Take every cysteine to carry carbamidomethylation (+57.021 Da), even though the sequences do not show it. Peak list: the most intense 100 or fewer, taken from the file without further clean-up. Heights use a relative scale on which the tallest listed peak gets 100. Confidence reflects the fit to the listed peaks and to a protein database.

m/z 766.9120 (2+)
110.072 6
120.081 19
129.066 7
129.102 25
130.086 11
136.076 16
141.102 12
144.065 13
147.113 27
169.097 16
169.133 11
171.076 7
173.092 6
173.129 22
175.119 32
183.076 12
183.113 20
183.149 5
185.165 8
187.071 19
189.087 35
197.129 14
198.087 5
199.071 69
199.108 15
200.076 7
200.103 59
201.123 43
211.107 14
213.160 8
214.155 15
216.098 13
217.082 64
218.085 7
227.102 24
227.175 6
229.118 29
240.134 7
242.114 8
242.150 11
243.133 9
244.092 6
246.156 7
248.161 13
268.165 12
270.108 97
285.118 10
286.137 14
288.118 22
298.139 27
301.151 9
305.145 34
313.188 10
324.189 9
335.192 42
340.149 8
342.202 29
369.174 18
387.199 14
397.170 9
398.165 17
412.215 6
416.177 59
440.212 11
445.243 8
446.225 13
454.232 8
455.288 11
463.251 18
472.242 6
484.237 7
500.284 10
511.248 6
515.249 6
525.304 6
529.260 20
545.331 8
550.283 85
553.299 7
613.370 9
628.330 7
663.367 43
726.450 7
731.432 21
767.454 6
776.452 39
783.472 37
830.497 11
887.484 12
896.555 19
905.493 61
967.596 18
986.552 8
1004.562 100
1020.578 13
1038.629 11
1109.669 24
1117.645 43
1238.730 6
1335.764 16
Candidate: DTAQIVELLSQSTK, confident
PTMs: none; Monoisotopic mass: 1531.8094 Da; Mass error: +0.1 ppm; Share of listed intensity explained: 66%
Interpreted peaks: 129.102 [y1-18], 130.086 [y1-17], 147.113 [y1], 173.092 [internal TA], 173.129 [internal LS-28], 183.113 [internal LS-18], 185.165 [internal IV-28], 189.087 [a2], 198.087 [internal SQ-18], 199.071 [b2-18], 200.076 [b2-18+i], 200.103 [internal AQ], 201.123 [internal LS], 211.107 [internal VE-18], 213.160 [internal IV], 214.155 [internal QI-28], 216.098 [internal SQ], 217.082 [b2], 218.085 [b2+i], 227.175 [internal LL], 229.118 [internal VE], 242.150 [internal QI], 243.133 [internal EL], 248.161 [y2], 270.108 [b3-18], 288.118 [b3], 301.151 [internal TAQ], 313.188 [internal AQI], 324.189 [internal IVE-18], 335.192 [y3], 342.202 [internal IVE], 398.165 [b4-18], 416.177 [b4], 445.243 [y4-18], 446.225 [y4-17], 455.288 [internal IVEL], 463.251 [y4], 511.248 [b5-18], 529.260 [b5], 550.283 [y5], 628.330 [b6], 663.367 [y6], 776.452 [y7], 887.484 [y8-18], 905.493 [y8], 986.552 [y9-18], 1004.562 [y9], 1117.645 [y10]

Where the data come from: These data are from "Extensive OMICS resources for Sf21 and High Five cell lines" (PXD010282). Species listed for the study: Spodoptera frugiperda and Trichoplusia ni. The sample: strain: Sf21; material: cells; extract: tryptic peptides, high pH reversed-phase prefractionated; method: MaxQuant Andromeda peak list, HCD FTMS. Digestion of the proteins employed trypsin. Multiply charged fragments may be listed at their singly charged m/z, since the data were charge-deconvoluted.